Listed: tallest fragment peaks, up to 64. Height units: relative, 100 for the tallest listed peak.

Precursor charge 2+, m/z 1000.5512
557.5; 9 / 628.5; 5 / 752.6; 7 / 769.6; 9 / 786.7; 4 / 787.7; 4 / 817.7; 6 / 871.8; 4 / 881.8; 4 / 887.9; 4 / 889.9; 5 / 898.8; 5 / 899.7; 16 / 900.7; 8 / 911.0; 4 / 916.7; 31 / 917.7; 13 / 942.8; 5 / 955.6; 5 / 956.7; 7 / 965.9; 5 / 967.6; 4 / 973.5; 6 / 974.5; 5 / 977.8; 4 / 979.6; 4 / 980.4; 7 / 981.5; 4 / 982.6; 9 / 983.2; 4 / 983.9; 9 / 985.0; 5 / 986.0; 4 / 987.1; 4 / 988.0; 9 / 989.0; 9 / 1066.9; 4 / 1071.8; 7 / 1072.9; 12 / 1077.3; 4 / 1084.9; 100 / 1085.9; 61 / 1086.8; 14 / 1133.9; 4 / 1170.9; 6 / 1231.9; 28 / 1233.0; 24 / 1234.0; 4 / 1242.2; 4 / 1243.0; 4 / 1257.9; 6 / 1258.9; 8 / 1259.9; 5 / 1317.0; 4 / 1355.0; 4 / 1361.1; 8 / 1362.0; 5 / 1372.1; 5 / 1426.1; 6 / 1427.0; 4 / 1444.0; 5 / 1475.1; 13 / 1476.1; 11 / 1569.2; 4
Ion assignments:
* 988.0 = y9+
* 1084.9 = y10+
* 1231.9 = y11+
* 1361.1 = y12+
* 1475.1 = y13+
* 787.7 = y14++
* 769.6 = b7+
* 916.7 = b8+
* 1569.2 = b14+
* 1066.9 = y10-H2O+
* 752.6 = b7-NH3+
* 898.8 = b8-H2O+
* 899.7 = b8-NH3+
* 900.7 = b8-NH3+ isotope
* 917.7 = b8+ isotope
* 1085.9 = y10+ isotope
* 1233.0 = y11+ isotope
* 1362.0 = y12+ isotope
* 1476.1 = y13+ isotope
Call: LLEAVNEFPPTMLILGSR (high, 90%)
Monoisotopic mass: 1999.0812 Da | Error: +3.3 ppm | Explained intensity: 59% | Observed mass: 1999.088 Da | Stretches of unproven order: L1-A4, P10-I14, L15-R18

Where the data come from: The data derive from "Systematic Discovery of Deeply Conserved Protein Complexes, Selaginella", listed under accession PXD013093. Organism(s): Selaginella moellendorffii. The sample: run type: fraction series; material: green tissue; extract: native protein extract, size exclusion chromatography; fraction: SEC fraction 23. Digestion was done with trypsin. The mass spectrometer was Orbitrap Fusion Lumos. Fragment masses are of low resolution, good to about 0.5 m/z.